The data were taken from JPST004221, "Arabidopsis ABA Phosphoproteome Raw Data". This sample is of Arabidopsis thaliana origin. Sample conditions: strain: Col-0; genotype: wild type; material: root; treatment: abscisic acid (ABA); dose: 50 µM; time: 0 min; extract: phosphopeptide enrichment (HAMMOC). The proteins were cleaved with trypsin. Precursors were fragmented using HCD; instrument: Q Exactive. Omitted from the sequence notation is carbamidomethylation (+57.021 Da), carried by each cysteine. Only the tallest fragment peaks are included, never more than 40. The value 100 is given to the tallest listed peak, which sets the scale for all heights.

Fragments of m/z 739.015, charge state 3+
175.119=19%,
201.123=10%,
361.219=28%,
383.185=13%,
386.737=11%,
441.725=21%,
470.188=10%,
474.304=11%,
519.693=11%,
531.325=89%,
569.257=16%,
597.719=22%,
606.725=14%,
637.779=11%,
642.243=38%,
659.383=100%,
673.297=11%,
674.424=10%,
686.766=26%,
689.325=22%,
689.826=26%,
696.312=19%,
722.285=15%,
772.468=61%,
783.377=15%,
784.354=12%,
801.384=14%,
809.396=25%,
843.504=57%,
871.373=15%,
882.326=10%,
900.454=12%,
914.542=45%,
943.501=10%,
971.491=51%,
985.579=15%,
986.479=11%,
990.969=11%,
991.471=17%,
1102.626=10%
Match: VTEEGS(+79.97)QASSSSAAAIQGLSVR (prob. 75%) / VT(+79.97)EEGSQASSSSAAAIQGLSVR (prob. 5%) / VTEEGSQASS(+79.97)SSAAAIQGLSVR (prob. 5%)
Precursor neutral mass: 2214.023 Da
Explained peaks for the leading candidate:
m/z 175.119: y1
m/z 201.123: b2
m/z 361.219: y3
m/z 386.737: y7++
m/z 474.304: y4
m/z 531.325: y5
m/z 659.383: y6
m/z 772.468: y7
m/z 784.354: b8-H3PO4
m/z 843.504: y8
m/z 871.373: b9-H3PO4
m/z 882.326: b8
m/z 914.542: y9
m/z 985.579: y10